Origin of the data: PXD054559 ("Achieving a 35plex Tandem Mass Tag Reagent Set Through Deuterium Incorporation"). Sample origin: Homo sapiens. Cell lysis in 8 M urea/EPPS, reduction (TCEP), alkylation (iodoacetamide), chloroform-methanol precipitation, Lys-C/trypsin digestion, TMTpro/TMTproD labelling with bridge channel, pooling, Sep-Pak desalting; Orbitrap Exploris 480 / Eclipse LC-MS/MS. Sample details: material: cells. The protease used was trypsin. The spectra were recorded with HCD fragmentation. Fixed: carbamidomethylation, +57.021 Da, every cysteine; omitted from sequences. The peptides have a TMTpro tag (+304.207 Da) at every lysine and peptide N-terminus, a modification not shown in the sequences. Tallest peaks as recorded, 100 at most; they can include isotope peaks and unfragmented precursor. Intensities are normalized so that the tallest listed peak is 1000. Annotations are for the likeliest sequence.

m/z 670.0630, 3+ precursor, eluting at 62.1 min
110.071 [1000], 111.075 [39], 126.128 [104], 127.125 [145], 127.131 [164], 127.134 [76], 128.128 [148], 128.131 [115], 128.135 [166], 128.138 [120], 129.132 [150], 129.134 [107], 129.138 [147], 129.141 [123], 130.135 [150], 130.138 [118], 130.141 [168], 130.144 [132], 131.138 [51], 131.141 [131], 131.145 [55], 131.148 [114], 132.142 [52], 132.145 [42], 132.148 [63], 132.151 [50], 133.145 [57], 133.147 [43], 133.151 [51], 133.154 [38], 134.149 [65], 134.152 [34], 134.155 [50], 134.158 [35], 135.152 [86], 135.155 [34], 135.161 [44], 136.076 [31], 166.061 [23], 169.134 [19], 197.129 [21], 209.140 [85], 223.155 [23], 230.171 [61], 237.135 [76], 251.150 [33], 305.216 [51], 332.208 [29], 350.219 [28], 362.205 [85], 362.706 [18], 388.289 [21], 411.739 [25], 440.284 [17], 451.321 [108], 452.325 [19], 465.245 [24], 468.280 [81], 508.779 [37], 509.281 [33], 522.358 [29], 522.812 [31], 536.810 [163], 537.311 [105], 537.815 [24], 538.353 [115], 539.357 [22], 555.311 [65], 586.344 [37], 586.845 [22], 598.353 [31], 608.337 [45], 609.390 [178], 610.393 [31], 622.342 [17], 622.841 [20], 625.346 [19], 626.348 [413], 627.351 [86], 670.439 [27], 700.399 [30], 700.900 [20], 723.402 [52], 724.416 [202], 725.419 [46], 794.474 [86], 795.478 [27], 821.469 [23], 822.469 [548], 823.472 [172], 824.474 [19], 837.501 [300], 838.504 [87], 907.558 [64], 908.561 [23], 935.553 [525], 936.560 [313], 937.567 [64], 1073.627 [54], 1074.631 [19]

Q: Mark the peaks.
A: 451.32 (y1 +K), 538.35 (y2 +S), 609.39 (y3 +A), 724.42 (y4 +D), 837.50 (y5 +L), 1073.63 (y7 +HV), 468.28 (b1 +Y), 555.31 (b2 +S), 626.35 (b3 +A), 723.40 (b4 +P), 822.47 (b5 +V), 935.55 (b6 +I), 536.81 (b7++ +H), 586.34 (b8++ +V), 700.40 (b10++ +LD), 608.34 (b3-H2O), 440.28 (a1), 598.35 (a3), 794.47 (a5), 907.56 (a6), 169.13 (internal PV-CO), 197.13 (internal PV), 209.14 (internal HV-CO), 223.16 (internal IH-CO), 237.14 (internal HV), 251.15 (internal IH), 350.22 (internal VIH), 465.25 (internal HVLD), 110.07 (immonium H), 136.08 (immonium Y), 305.22 (intact tag), 126.13 (tag reporter), 127.13 (tag reporter), 127.13 (tag reporter), 127.13 (tag reporter), 128.13 (tag reporter), 128.13 (tag reporter), 128.14 (tag reporter), 128.14 (tag reporter), 129.13 (tag reporter), 129.13 (tag reporter), 129.14 (tag reporter), 129.14 (tag reporter), 130.14 (tag reporter), 130.14 (tag reporter), 130.14 (tag reporter), 130.14 (tag reporter), 131.14 (tag reporter), 131.14 (tag reporter), 131.15 (tag reporter), 131.15 (tag reporter), 132.14 (tag reporter), 132.15 (tag reporter), 132.15 (tag reporter), 132.15 (tag reporter), 133.15 (tag reporter), 133.15 (tag reporter), 133.15 (tag reporter), 133.15 (tag reporter), 134.15 (tag reporter), 134.15 (tag reporter), 134.16 (tag reporter), 134.16 (tag reporter), 135.15 (tag reporter), 135.16 (tag reporter), 135.16 (tag reporter), 111.08 (immonium H 13C), 452.33 (y1 13C), 537.31 (b7++ 13C), 537.82 (b7++ 13C2), 539.36 (y2 13C), 586.85 (b8++ 13C), 610.39 (y3 13C), 627.35 (b3 13C), 700.90 (b10++ 13C), 725.42 (y4 13C), 795.48 (a5 13C), 823.47 (b5 13C), 824.47 (b5 13C2), 838.50 (y5 13C), 908.56 (a6 13C), 936.56 (b6 13C), 937.57 (b6 13C2), 1074.63 (y7 13C)

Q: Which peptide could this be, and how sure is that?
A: YSAPVIHVLDASK - very high, 99%

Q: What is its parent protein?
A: Methionine synthase (MTR, Q99707), residues 876 to 888.

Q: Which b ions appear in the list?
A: b1, b2, b3, b4, b5, b6, b7, b8 and b10.